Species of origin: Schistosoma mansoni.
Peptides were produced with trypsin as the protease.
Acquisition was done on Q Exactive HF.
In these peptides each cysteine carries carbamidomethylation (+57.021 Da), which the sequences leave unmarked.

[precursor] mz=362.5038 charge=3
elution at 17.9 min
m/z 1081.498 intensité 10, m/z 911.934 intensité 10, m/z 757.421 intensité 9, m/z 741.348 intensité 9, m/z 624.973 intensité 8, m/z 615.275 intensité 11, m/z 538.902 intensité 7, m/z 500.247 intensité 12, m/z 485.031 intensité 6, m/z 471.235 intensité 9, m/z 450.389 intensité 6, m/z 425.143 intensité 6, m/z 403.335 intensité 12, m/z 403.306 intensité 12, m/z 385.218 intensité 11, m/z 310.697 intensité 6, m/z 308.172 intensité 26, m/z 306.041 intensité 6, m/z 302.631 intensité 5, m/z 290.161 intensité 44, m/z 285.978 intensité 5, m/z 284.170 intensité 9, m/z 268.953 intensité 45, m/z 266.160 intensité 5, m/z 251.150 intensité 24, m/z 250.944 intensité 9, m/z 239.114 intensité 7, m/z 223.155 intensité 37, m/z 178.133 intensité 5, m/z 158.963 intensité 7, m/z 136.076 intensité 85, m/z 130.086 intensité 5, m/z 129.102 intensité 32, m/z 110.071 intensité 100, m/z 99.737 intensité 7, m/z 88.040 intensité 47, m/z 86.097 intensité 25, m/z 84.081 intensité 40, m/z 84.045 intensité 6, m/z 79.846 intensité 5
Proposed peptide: HIGYDDTHK
How sure: 99%
Other contenders: none close
Mods: none | Mass error: -3.9 ppm | Precursor neutral mass: 1084.490 Da | Residues the ladder does not order: H1-I2, H8-K9
Ion assignments: 284.170 y2; 385.218 y3; 500.247 y4; 615.275 y5; 251.150 b2; 308.172 b3; 471.235 b4; 129.102 y1-H2O; 130.086 y1-NH3; 266.160 y2-H2O; 290.161 b3-H2O; 223.155 a2; 239.114 int. TH; 84.081 Imm-K-NH3; 86.097 Imm-L/I; 88.040 Imm-D; 110.071 Imm-H; 136.076 Imm-Y